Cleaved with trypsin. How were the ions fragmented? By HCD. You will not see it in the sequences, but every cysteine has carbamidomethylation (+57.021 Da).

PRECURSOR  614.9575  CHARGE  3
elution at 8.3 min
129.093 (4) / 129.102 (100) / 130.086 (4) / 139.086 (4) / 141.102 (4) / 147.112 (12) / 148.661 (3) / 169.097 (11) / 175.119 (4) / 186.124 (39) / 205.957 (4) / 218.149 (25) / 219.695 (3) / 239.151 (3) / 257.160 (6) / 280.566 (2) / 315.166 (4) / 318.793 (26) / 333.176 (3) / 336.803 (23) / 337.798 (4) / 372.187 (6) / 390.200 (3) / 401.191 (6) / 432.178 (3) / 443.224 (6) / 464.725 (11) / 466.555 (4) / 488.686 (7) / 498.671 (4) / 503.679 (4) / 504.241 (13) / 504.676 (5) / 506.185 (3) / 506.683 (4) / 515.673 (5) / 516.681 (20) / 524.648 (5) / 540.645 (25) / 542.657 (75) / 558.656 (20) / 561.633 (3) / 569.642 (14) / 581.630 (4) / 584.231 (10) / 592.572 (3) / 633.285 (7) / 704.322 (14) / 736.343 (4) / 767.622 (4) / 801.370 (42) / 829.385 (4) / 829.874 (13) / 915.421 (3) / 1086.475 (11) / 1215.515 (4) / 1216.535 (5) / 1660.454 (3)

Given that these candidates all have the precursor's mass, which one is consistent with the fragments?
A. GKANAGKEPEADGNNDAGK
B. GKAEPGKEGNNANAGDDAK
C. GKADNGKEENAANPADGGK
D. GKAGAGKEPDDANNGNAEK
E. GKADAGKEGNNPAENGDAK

Candidate E: GKADAGKEGNNPAENGDAK.

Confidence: 99%
Peak identities:
129.102: y1-H2O
801.370: y8
186.124: b2
218.149: y2
704.322: y7
504.241: y5
147.112: y1
1086.475: y11
464.725: b10²⁺
169.097: b2-NH3
584.231: int PAENGD
633.285: y6
257.160: b3
372.187: b4
443.224: b5
401.191: y8²⁺
1215.515: y12
736.343: y15²⁺
315.166: y3-H2O
829.385: y17²⁺
130.086: y1-NH3
915.421: y9
239.151: b3-H2O
333.176: y3
390.200: y4